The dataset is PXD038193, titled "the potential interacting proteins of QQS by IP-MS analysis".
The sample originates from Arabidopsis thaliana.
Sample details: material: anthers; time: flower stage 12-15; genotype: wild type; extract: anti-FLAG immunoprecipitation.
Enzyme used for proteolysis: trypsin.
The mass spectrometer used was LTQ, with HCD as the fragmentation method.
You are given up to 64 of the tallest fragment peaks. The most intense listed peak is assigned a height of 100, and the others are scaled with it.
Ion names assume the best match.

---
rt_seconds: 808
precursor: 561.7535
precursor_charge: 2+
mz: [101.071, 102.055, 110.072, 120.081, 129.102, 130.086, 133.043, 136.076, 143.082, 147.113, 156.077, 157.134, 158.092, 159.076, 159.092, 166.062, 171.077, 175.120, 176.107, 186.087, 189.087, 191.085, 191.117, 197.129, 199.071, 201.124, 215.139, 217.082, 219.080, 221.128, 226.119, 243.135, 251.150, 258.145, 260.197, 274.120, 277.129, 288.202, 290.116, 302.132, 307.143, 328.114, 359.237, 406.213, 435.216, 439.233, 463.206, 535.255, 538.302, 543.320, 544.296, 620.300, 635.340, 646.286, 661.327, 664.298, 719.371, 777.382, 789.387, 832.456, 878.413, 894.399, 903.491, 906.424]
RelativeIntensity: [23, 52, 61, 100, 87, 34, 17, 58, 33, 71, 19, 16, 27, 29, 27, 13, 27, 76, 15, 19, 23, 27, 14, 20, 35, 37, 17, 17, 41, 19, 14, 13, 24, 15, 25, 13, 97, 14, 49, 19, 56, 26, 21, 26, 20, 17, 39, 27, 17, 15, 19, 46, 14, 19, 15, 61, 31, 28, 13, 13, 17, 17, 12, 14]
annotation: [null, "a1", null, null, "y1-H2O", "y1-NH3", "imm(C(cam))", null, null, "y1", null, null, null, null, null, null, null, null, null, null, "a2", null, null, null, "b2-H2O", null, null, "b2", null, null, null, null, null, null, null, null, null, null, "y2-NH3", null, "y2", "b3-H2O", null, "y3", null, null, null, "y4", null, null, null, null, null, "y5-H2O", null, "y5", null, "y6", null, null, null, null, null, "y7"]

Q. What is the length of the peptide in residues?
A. 9 residues long.

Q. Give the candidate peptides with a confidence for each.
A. ESEIEEVC[+57.0215]K, 99%